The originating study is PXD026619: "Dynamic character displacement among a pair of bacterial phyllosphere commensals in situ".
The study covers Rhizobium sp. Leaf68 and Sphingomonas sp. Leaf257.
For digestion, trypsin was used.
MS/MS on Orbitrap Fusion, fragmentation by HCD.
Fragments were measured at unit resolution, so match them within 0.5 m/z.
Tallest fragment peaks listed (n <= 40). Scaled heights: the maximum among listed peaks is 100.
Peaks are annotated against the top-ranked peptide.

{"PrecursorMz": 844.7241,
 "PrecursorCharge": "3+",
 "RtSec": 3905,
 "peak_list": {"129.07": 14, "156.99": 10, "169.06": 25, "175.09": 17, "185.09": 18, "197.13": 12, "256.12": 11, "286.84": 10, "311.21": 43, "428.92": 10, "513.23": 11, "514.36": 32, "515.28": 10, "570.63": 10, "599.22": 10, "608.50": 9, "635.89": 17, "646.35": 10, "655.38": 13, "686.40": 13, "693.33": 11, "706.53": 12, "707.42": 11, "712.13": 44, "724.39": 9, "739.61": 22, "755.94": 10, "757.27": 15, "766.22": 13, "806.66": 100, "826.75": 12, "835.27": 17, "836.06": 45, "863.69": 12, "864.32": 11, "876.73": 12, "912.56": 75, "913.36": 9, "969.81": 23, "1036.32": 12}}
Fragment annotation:
  175.09 y1+ +R
  514.36 y4+ +PNK
  428.92 y7++ +ARD
  635.89 y11++
  693.33 y12++ +D
  806.66 y14++ +PE
  864.32 y15++ +D
  912.56 y16++ +P
  969.81 y17++ +N
  712.13 y19+++ +PV
  515.28 y4+ iso1
Ranked matches:
  [Gln->pyro-Glu]-QWTPVNPDPEDMAPDARDPNKR (90%)
PTMs: cyclisation to pyroglutamate on the N-terminus
Molecular formula: C108H162N32O37S
Theoretical neutral mass: 2531.1499 Da
Error: +0.2 ppm
Share of listed intensity explained: 45%
Protein: Catalase-peroxidase (katG, A0ABU5LLH5)
Order not shown by the fragments: Q1-T3, P4-V5, P9-E10, M12-D15, A16-D18, P19-K21